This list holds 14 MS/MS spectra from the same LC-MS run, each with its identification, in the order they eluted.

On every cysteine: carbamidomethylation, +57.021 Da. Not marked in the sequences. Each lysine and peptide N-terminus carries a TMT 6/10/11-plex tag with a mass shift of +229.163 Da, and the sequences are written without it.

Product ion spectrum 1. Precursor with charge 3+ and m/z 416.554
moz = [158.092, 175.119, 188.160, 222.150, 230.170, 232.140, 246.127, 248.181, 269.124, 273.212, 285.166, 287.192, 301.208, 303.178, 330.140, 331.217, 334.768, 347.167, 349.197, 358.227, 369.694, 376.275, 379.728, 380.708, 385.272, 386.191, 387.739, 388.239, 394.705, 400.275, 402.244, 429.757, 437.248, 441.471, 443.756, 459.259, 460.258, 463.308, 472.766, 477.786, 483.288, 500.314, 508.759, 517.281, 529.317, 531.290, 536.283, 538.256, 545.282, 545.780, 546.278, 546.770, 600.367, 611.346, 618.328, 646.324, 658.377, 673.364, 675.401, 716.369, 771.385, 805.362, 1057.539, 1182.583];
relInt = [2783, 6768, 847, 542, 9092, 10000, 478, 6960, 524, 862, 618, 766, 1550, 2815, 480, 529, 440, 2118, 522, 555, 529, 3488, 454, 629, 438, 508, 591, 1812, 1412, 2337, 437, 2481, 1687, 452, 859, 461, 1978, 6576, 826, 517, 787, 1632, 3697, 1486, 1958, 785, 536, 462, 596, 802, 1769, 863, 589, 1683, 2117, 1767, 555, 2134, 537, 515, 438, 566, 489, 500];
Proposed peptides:
- GRGQCLDGR	high
Modified residues: only the fixed ones
Elemental formula: C46[13C]4H87N18[15N]O16S
Protein match: Tenascin-X (TNXB, P22105)
Residues the ladder does not order: Q4-C5
Identified fragments: 158.092 [y1-NH3], 175.119 [y1], 222.150 [b2 2+], 230.170 [cleaved tag], 232.140 [y2], 269.124 [y7 3+], 287.192 [b1], 330.140 [y3-NH3], 347.167 [y3], 386.191 [b5-NH3 2+], 394.705 [b5 2+], 483.288 [b3-NH3], 500.314 [b3], 508.759 [b7 2+], 611.346 [b4-NH3], 805.362 [y7]

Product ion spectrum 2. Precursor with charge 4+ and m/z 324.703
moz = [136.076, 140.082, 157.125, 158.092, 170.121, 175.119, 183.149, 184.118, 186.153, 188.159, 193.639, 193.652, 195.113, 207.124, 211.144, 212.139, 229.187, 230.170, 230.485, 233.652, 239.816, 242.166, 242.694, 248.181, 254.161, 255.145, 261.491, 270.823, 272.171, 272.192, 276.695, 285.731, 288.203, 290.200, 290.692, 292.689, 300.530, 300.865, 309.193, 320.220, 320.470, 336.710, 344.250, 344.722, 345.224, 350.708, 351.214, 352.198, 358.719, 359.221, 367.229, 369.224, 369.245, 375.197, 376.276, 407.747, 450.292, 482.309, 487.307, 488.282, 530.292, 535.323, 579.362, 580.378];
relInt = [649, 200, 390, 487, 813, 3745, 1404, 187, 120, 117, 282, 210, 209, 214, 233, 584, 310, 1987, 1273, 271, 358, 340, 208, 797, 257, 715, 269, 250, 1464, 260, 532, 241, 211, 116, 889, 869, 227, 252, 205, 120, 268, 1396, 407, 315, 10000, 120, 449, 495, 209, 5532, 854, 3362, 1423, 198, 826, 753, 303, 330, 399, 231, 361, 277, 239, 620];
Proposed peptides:
- RPPHPLPPR	high
Modified residues: only the fixed ones
Elemental formula: C57[13C]4H99N18[15N]O12
Protein match: Nucleoprotein TPR (TPR, P12270)
Residues the ladder does not order: none
Identified fragments: 158.092 [y1-NH3], 175.119 [y1], 193.639 [b1 2+], 230.170 [cleaved tag], 233.652 [b2-NH3 2+], 239.816 [b4 3+], 242.166 [b2 2+], 254.161 [y2-H2O], 255.145 [y2-NH3], 272.171 [y2], 290.692 [b3 2+], 350.708 [b4-NH3 2+], 351.214 [y3-H2O], 352.198 [y3-NH3], 359.221 [b4 2+], 369.224 [y3], 407.747 [b5 2+], 482.309 [y4], 579.362 [y5], 580.378 [b3]

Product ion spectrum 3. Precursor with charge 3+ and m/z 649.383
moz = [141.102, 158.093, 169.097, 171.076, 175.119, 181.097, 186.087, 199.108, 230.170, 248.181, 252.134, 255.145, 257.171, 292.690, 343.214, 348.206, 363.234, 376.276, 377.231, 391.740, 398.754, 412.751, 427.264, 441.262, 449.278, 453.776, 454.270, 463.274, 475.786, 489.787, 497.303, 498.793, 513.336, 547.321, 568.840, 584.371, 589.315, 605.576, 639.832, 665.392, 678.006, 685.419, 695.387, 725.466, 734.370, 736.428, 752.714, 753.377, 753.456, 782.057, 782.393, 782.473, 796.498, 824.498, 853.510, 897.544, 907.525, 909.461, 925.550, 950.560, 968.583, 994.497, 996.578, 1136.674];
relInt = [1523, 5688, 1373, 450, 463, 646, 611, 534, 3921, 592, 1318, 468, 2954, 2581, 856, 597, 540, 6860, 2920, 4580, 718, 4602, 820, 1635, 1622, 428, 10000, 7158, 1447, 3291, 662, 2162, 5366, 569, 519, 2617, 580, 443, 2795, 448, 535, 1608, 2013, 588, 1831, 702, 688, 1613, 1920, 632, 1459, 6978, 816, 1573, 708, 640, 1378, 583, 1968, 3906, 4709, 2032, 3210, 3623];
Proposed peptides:
- RGAPAAATAPAPTAHK	high
Modified residues: only the fixed ones
Elemental formula: C80[13C]8H146N24[15N]2O23
Protein match: Histone H1.10 (H1-10, Q92522)
Residues the ladder does not order: R1-A6
Identified fragments: 141.102 [internal AP-CO], 169.097 [internal AP], 181.097 [internal PT-H2O], 199.108 [internal PT], 230.170 [cleaved tag], 257.171 [y2 2+], 292.690 [y3 2+], 343.214 [y4 2+], 376.276 [y1], 377.231 [b6 2+], 391.740 [y5 2+], 412.751 [b7 2+], 427.264 [y6 2+], 454.270 [b8-H2O 2+], 463.274 [b8 2+], 475.786 [y7 2+], 489.787 [b9-H2O 2+], 497.303 [b3-NH3], 498.793 [b9 2+], 513.336 [y2], 547.321 [b10 2+], 584.371 [y3], 665.392 [b5-NH3], 685.419 [y4], 725.466 [a6], 736.428 [b6-NH3], 753.456 [b6], 782.473 [y5], 796.498 [a7], 824.498 [b7], 853.510 [y6], 897.544 [a8], 907.525 [b8-H2O], 925.550 [b8], 950.560 [y7], 968.583 [a9], 996.578 [b9]

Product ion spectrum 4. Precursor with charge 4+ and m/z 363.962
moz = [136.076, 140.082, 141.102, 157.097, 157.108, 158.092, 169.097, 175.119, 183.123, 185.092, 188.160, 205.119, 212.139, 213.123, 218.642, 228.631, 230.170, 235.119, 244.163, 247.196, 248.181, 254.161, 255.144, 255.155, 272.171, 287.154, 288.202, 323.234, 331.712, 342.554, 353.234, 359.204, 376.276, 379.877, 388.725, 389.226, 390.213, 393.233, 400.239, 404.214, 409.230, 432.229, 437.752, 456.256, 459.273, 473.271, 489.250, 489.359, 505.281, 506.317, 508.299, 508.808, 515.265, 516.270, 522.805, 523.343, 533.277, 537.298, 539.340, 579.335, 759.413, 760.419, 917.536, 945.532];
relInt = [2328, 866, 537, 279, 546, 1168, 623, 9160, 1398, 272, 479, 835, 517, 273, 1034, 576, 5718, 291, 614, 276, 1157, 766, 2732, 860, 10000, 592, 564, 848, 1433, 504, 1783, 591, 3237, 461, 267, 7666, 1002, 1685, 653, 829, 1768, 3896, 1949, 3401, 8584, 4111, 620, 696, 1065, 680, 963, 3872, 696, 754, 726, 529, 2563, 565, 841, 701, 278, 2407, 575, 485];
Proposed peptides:
- YLRDPAVHPR	high
Modified residues: only the fixed ones
Elemental formula: C63[13C]4H106N19[15N]O16
Protein match: Nucleoporin NUP188 (NUP188, Q5SRE5)
Residues the ladder does not order: none
Identified fragments: 136.076 [immonium Y], 141.102 [internal PA-CO], 157.108 [y1-H2O], 158.092 [y1-NH3], 169.097 [internal PA], 175.119 [y1], 205.119 [y3 2+], 230.170 [cleaved tag], 235.119 [internal HP], 254.161 [y2-H2O], 255.144 [y2-NH3], 272.171 [y2], 331.712 [b3 2+], 389.226 [b4 2+], 393.233 [b1], 409.230 [y3], 437.752 [b5 2+], 473.271 [b6 2+], 506.317 [b2], 508.299 [y4], 522.805 [b7 2+], 579.335 [y5], 760.419 [b4-NH3], 917.536 [a6], 945.532 [b6]

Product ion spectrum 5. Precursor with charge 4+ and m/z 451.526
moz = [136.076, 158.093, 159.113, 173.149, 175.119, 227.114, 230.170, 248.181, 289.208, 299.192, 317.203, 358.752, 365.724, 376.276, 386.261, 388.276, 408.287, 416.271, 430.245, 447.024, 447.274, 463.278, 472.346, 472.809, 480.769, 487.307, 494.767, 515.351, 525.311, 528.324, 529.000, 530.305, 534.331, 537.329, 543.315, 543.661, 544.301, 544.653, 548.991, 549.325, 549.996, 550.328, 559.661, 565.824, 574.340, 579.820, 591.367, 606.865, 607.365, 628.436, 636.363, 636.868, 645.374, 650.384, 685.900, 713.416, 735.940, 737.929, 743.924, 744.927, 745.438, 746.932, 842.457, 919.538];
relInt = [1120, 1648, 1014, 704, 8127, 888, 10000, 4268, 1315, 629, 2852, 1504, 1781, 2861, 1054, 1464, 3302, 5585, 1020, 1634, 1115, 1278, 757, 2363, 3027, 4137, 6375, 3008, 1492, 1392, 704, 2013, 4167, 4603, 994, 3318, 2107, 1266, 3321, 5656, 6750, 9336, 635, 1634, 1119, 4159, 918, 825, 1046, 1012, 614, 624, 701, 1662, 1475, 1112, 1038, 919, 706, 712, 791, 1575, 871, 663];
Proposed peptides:
- SVASREEVAIKR	high
Modified residues: only the fixed ones
Elemental formula: C72[13C]8H141N21[15N]2O23
Protein match: Histidine--tRNA ligase, mitochondrial (HARS2, P49590)
Residues the ladder does not order: none
Identified fragments: 158.093 [y1-NH3], 175.119 [y1], 230.170 [cleaved tag], 289.208 [a1], 317.203 [b1], 358.752 [y4 2+], 365.724 [b5 2+], 388.276 [a2], 408.287 [y5 2+], 416.271 [b2], 430.245 [b6 2+], 447.024 [precursor-H2O 4+], 447.274 [precursor-NH3 4+], 463.278 [y10 3+], 472.809 [y6 2+], 487.307 [b3], 494.767 [b7 2+], 515.351 [y2-NH3], 528.324 [y7-H2O 2+], 537.329 [y7 2+], 543.661 [b11 3+], 544.301 [b8 2+], 574.340 [b4], 579.820 [b9 2+], 606.865 [y8-NH3 2+], 607.365 [y8-NH3 2+ 13C], 628.436 [y3-NH3], 636.363 [b10 2+], 636.868 [b10 2+ 13C], 650.384 [y9-NH3 2+], 685.900 [y10-NH3 2+], 713.416 [b5-NH3], 842.457 [b6-NH3]

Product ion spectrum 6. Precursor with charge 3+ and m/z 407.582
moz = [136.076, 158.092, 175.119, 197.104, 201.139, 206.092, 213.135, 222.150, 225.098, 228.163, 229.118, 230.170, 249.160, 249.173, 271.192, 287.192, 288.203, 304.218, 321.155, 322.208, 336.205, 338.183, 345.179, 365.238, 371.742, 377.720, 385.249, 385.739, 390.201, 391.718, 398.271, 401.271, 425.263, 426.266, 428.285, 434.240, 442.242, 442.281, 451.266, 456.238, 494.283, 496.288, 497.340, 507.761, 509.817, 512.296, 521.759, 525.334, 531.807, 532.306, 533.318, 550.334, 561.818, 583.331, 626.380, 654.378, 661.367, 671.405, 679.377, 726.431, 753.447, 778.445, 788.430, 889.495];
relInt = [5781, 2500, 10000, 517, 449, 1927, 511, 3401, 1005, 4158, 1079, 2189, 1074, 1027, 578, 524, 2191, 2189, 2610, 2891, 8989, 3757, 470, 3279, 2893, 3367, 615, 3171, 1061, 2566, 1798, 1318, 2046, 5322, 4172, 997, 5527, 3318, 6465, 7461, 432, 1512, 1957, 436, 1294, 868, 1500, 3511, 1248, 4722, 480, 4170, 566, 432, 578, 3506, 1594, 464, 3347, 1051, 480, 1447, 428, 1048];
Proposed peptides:
- GRVEVLYR	high
Modified residues: only the fixed ones
Elemental formula: C52[13C]4H94N15[15N]O14
Protein match: Scavenger receptor cysteine-rich domain-containing protein DMBT1 (DMBT1, Q9UGM3)
Residues the ladder does not order: none
Identified fragments: 136.076 [immonium Y], 158.092 [y1-NH3], 175.119 [y1], 222.150 [b2 2+], 229.118 [internal VE], 230.170 [cleaved tag], 287.192 [b1], 321.155 [y2-NH3], 336.205 [b4 2+], 338.183 [y2], 385.739 [b5 2+], 426.266 [b2-NH3], 434.240 [y3-NH3], 442.281 [b6 2+], 451.266 [y3], 525.334 [b3-NH3], 550.334 [y4], 654.378 [b4-NH3], 661.367 [y5-H2O], 671.405 [b4], 679.377 [y5], 753.447 [b5-NH3], 778.445 [y6]

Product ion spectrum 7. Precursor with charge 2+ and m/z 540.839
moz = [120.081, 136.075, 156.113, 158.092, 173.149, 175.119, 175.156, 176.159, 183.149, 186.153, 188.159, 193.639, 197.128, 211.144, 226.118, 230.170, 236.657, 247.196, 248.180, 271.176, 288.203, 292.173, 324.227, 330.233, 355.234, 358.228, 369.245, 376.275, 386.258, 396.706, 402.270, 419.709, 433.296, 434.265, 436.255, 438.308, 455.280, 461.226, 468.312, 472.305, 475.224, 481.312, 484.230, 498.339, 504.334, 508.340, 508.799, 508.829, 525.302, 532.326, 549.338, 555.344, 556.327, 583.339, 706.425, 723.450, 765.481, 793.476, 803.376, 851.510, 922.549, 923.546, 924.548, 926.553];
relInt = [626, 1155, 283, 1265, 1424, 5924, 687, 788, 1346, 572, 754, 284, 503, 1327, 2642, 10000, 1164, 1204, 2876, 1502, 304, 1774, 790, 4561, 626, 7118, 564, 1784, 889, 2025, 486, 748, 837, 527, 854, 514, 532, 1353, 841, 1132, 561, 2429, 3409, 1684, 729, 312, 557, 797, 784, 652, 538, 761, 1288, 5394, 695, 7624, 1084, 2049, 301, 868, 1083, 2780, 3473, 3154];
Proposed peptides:
- QPQPLLR	fairly high
Modified residues: only the fixed ones
Elemental formula: C46[13C]4H86N13[15N]O12
Protein match: Tensin-3 (TNS3, Q68CZ2)
Residues the ladder does not order: P4-L5
Identified fragments: 158.092 [y1-NH3], 175.119 [y1], 230.170 [cleaved tag], 271.176 [y2-NH3], 288.203 [y2], 324.227 [internal PLL], 330.233 [a1], 358.228 [b1], 436.255 [internal PQPL], 455.280 [b2], 481.312 [y4-NH3], 498.339 [y4], 532.326 [precursor-NH3 2+], 549.338 [internal PQPLL], 555.344 [a3], 583.339 [b3], 706.425 [y6-NH3], 723.450 [y6], 765.481 [a5], 793.476 [b5]

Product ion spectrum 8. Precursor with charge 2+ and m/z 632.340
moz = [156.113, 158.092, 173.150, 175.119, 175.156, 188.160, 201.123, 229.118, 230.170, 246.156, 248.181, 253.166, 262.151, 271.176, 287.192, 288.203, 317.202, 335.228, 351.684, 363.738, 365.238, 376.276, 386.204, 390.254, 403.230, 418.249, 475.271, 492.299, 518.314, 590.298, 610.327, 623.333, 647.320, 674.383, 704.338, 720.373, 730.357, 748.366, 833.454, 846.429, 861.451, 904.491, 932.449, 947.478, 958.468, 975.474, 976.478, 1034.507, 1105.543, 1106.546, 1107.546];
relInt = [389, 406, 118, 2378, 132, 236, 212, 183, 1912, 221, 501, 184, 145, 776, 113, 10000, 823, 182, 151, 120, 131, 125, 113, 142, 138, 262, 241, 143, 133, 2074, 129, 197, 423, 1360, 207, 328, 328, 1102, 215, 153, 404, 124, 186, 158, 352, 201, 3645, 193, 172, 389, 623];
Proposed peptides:
- STGDGTLDIR	high
Modified residues: only the fixed ones
Elemental formula: C49[13C]4H91N14[15N]O20
Protein match: Isoform 4 of Leucine-rich repeat flightless-interacting protein 1 (LRRFIP1, Q32MZ4-4)
Residues the ladder does not order: none
Identified fragments: 158.092 [y1-NH3], 175.119 [y1], 201.123 [internal LD-CO], 229.118 [internal LD], 230.170 [cleaved tag], 271.176 [y2-NH3], 288.203 [y2], 317.202 [b1], 386.204 [y3-NH3], 390.254 [a2], 403.230 [y3], 418.249 [b2], 475.271 [b3], 590.298 [b4], 623.333 [precursor-H2O 2+], 647.320 [b5], 674.383 [y6], 720.373 [a6], 730.357 [b6-H2O], 748.366 [b6], 833.454 [a7], 846.429 [y8], 861.451 [b7], 947.478 [y9], 958.468 [b8-H2O], 976.478 [b8]

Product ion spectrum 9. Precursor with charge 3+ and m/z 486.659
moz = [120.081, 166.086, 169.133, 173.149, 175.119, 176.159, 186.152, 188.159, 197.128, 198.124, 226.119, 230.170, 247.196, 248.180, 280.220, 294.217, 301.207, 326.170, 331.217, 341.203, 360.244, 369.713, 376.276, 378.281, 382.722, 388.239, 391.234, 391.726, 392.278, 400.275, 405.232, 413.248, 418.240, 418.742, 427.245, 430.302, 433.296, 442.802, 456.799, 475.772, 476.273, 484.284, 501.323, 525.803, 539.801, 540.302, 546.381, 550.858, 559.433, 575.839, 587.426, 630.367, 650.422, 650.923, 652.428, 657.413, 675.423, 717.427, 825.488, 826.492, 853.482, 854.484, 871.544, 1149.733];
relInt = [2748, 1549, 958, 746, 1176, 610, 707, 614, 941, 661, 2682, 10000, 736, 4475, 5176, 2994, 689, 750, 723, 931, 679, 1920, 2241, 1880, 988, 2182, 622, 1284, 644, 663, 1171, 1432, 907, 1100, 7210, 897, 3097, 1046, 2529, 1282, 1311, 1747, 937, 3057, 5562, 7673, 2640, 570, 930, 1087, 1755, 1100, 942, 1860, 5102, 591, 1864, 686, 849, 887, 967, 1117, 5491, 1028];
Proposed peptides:
- KPVELGK	high
Modified residues: only the fixed ones
Elemental formula: C59[13C]12H123N12[15N]3O16
Protein match: Galactose mutarotase (GALM, Q96C23)
Residues the ladder does not order: P2-V3
Identified fragments: 230.170 [cleaved tag], 294.217 [b1 2+], 326.170 [internal PVE], 376.276 [y1], 392.278 [b3 2+], 433.296 [y2], 456.799 [b4 2+], 546.381 [y3], 559.433 [a1], 587.426 [b1], 657.413 [y4-H2O], 675.423 [y4], 871.544 [y6]

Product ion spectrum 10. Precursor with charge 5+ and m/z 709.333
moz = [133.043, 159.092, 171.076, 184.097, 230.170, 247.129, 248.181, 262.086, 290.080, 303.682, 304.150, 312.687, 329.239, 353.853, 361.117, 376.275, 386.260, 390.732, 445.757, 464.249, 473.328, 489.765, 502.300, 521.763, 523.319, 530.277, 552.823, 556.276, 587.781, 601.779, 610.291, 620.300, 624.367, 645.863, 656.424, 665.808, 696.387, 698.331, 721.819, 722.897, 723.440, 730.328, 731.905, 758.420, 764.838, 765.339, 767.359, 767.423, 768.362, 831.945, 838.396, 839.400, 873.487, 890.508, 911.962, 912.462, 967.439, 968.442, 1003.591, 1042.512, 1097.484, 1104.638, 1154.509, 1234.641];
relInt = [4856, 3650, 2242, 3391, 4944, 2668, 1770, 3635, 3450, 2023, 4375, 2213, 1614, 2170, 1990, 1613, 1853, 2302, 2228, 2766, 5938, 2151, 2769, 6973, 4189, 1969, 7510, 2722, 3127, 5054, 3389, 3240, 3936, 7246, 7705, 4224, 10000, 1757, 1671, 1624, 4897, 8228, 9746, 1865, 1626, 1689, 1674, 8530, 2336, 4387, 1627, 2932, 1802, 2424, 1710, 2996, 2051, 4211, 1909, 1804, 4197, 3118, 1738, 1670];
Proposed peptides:
- VGHTVGM(ox)DCQECTCEAATWTLTCRPK	high
Modified residues: oxidation on M7
Elemental formula: C140[13C]8H238N40[15N]2O48S5
Protein match: Mucin-5AC (MUC5AC, P98088)
Residues the ladder does not order: C12-T13, T22-R24
Identified fragments: 133.043 [immonium C(cam)], 159.092 [immonium W], 230.170 [cleaved tag], 262.086 [internal CT], 290.080 [internal EC], 303.682 [b4-H2O 2+], 312.687 [b4 2+], 329.239 [b1], 361.117 [internal CEA], 376.275 [y1], 386.260 [b2], 390.732 [b6 2+], 445.757 [y5 2+], 464.249 [b7 2+], 473.328 [y2], 502.300 [y6 2+], 521.763 [b8 2+], 523.319 [b3], 552.823 [y7 2+], 601.779 [b9 2+], 624.367 [b4], 645.863 [y8 2+], 665.808 [b10 2+], 696.387 [y9 2+], 721.819 [b11-NH3 2+], 722.897 [y10-H2O 2+], 723.440 [b5], 730.328 [b11 2+], 731.905 [y10 2+], 758.420 [y11-H2O 2+], 767.423 [y11 2+], 831.945 [y12 2+], 873.487 [y5-NH3], 890.508 [y5], 911.962 [y13 2+], 912.462 [y13 2+ 13C], 1003.591 [y6], 1042.512 [b8], 1104.638 [y7]

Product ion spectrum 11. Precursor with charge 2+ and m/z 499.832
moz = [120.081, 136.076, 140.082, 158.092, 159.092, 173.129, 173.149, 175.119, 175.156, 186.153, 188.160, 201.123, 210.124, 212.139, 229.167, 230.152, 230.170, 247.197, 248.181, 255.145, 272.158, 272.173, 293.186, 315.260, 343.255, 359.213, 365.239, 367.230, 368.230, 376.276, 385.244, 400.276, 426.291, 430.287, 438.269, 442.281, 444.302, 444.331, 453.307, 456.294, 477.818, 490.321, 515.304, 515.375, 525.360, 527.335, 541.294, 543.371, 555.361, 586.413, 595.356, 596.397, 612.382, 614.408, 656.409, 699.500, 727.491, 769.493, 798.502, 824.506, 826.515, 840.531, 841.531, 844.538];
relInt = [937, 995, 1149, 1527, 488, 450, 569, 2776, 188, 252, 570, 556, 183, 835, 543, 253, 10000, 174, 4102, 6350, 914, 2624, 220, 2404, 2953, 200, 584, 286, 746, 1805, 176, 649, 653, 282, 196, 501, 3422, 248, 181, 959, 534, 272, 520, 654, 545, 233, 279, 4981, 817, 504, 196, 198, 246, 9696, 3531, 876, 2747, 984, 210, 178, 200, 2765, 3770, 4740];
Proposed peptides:
- ITVALPR	high
Modified residues: only the fixed ones
Elemental formula: C43[13C]4H84N11[15N]O11
Protein match: DNA polymerase delta catalytic subunit (POLD1, P28340)
Residues the ladder does not order: none
Identified fragments: 158.092 [y1-NH3], 173.129 [internal TV-CO], 175.119 [y1], 201.123 [internal TV], 230.170 [cleaved tag], 255.145 [y2-NH3], 272.158 [internal TVA], 272.173 [y2], 315.260 [a1], 343.255 [b1], 368.230 [y3-NH3], 385.244 [internal TVAL], 426.291 [b2-H2O], 444.302 [b2], 456.294 [y4], 515.375 [a3], 525.360 [b3-H2O], 543.371 [b3], 555.361 [y5], 586.413 [a4], 596.397 [b4-H2O], 614.408 [b4], 656.409 [y6], 699.500 [a5], 727.491 [b5]

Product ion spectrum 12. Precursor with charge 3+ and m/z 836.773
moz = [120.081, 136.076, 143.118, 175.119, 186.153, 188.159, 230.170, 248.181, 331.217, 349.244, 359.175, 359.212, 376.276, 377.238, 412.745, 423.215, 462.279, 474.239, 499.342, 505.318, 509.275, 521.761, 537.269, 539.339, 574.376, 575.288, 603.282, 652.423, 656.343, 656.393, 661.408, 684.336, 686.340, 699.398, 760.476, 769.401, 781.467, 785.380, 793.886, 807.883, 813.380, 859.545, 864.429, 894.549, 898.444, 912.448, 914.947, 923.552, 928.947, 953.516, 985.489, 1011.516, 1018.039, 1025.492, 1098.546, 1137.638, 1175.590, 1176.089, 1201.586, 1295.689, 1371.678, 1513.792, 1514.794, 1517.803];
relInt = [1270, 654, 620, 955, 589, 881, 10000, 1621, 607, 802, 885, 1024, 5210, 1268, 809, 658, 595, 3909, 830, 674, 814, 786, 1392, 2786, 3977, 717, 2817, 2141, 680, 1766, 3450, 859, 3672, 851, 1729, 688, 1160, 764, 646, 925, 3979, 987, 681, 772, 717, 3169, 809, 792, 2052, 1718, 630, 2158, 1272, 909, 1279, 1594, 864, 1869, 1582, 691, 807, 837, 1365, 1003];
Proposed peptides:
- EDEPWRITDNELELYK	high
Modified residues: only the fixed ones
Elemental formula: C107[13C]8H176N24[15N]2O36
Protein match: Solute carrier family 12 member 2 (SLC12A2, P55011)
Residues the ladder does not order: P4-R6, I7-D9, N10-E11
Identified fragments: 136.076 [immonium Y], 230.170 [cleaved tag], 331.217 [a1], 359.212 [b1], 376.276 [y1], 474.239 [b2], 521.761 [b6 2+], 539.339 [y2], 575.288 [a3], 603.282 [b3], 652.423 [y3], 686.340 [b9 2+], 769.401 [internal PWRITD], 781.467 [y4], 807.883 [b11 2+], 864.429 [b12 2+], 894.549 [y5], 928.947 [b13 2+], 953.516 [y13 2+], 985.489 [b14 2+], 1018.039 [y14 2+], 1025.492 [b6-NH3], 1137.638 [y7], 1371.678 [b9]

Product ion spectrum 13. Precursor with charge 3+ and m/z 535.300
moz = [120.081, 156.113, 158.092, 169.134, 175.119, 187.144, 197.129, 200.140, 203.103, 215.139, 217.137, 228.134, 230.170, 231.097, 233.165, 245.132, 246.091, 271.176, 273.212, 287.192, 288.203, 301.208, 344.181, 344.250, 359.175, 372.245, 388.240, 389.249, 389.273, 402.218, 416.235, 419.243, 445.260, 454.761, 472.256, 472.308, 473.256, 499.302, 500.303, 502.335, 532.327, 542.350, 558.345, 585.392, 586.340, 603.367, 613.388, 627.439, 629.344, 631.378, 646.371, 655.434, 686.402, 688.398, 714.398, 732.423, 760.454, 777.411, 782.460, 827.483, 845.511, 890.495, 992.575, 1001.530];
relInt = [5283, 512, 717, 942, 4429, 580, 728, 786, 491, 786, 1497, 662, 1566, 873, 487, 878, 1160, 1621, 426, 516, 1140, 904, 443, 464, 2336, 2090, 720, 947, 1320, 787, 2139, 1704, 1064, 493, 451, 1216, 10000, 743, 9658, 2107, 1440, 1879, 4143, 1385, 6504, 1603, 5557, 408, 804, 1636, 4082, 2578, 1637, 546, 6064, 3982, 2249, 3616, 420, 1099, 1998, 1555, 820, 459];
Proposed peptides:
- GEGLQLMNLMLR	high
Modified residues: only the fixed ones
Elemental formula: C66[13C]4H123N18[15N]O19S2
Protein match: Beta-catenin-like protein 1 (CTNNBL1, Q8WYA6)
Residues the ladder does not order: none
Identified fragments: 158.092 [y1-NH3], 175.119 [y1], 200.140 [internal NL-CO], 217.137 [internal LM-CO], 228.134 [internal NL], 230.170 [cleaved tag], 245.132 [internal LM], 246.091 [internal MN], 271.176 [y2-NH3], 287.192 [b1], 288.203 [y2], 359.175 [internal LMN], 388.240 [a2], 402.218 [y3-NH3], 416.235 [b2], 419.243 [y3], 445.260 [a3], 472.256 [internal LMNL], 473.256 [b3], 532.327 [y4], 558.345 [a4], 586.340 [b4], 629.344 [y5-NH3], 646.371 [y5], 686.402 [a5], 714.398 [b5], 777.411 [y6], 827.483 [b6], 890.495 [y7], 1001.530 [y8-NH3]
Likely co-fragmented peptide: AAQIFITELTLR (3+, m/z 535.66): 372.245 [b2], 389.249 [y3], 500.303 [b3], 502.335 [y4], 613.388 [b4], 631.378 [y5], 732.423 [y6], 760.454 [b5], 845.511 [y7], 992.575 [y8]

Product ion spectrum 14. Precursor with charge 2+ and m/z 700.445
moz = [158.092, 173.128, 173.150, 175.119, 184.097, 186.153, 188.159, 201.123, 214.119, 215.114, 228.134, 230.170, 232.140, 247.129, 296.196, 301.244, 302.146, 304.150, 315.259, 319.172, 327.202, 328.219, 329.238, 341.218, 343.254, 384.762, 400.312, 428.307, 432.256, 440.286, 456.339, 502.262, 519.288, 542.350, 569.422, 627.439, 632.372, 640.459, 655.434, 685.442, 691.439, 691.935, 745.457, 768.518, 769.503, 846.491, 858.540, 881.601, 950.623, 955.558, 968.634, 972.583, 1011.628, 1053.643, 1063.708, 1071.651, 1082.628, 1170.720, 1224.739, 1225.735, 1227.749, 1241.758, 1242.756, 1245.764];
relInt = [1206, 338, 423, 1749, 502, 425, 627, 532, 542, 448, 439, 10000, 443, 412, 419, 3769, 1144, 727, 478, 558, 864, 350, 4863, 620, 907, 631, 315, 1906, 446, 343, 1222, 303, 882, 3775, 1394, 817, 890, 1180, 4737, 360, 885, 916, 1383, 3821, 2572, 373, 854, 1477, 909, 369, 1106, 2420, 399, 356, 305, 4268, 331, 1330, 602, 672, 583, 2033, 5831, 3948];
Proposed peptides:
- VVNLLLSLSGR	high
Modified residues: only the fixed ones
Elemental formula: C60[13C]4H115N16[15N]O17
Residues the ladder does not order: none
Identified fragments: 158.092 [y1-NH3], 173.128 [internal LS-CO], 175.119 [y1], 201.123 [internal LS], 214.119 [internal VN], 215.114 [y2-NH3], 228.134 [internal NL], 230.170 [cleaved tag], 232.140 [y2], 301.244 [a1], 302.146 [y3-NH3], 319.172 [y3], 327.202 [internal VNL], 329.238 [b1], 341.218 [internal NLL], 400.312 [a2], 428.307 [b2], 432.256 [y4], 440.286 [internal VNLL], 502.262 [y5-NH3], 519.288 [y5], 542.350 [b3], 627.439 [a4], 632.372 [y6], 655.434 [b4], 691.439 [precursor-H2O 2+], 691.935 [precursor-NH3 2+], 745.457 [y7], 768.518 [b5], 858.540 [y8], 881.601 [b6], 950.623 [b7-H2O], 955.558 [y9-NH3], 968.634 [b7], 972.583 [y9], 1053.643 [y10-H2O], 1063.708 [b8-H2O], 1071.651 [y10]

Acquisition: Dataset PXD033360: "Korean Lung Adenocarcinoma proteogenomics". The sample originates from Homo sapiens. Sample conditions: material: lung tissue; clinical group: never-smoker lung adenocarcinoma without EGFR or ALK alteration; extract: tryptic peptides, high-pH reversed-phase fraction, global proteome; fraction: 19. Proteins were cut into peptides with trypsin. MS2 spectra: HCD, acquired on Q Exactive.